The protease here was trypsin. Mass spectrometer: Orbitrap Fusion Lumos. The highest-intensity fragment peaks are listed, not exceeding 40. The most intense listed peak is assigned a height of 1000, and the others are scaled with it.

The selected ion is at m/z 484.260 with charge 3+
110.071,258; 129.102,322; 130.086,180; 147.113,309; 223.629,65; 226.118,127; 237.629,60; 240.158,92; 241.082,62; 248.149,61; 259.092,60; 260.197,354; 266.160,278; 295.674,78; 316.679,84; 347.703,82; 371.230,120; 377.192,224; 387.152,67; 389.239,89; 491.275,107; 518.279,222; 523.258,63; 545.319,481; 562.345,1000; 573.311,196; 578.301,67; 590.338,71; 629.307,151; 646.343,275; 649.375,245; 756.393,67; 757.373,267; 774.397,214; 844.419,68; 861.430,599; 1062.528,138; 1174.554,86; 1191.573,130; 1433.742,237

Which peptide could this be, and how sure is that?
HKPQVSQQEELK
Match probability: 99%

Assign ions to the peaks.
110.071 -> H immonium | 129.102 -> y1-H2O+ | 130.086 -> y1-NH3+ | 147.113 -> y1+ | 226.118 -> internal PQ | 237.629 -> b4-NH3++ | 241.082 -> internal EE-H2O | 248.149 -> b2-H2O+ | 259.092 -> internal EE | 260.197 -> y2+ | 266.160 -> b2+ | 295.674 -> b5++ | 371.230 -> y3-H2O+ | 387.152 -> internal QEE | 389.239 -> y3+ | 491.275 -> b4+ | 518.279 -> y4+ | 523.258 -> b9-NH3++ | 562.345 -> a5+ | 573.311 -> b5-NH3+ | 590.338 -> b5+ | 629.307 -> y5-NH3+ | 646.343 -> y5+ | 756.393 -> y6-H2O+ | 757.373 -> y6-NH3+ | 774.397 -> y6+ | 861.430 -> y7+ | 1062.528 -> b9+ | 1174.554 -> b10-NH3+ | 1191.573 -> b10+

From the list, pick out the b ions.
b2, b4, b5, b9 and b10.

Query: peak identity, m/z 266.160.
m/z 266.160: b2+, the first 2 residues (HK), charge 1+.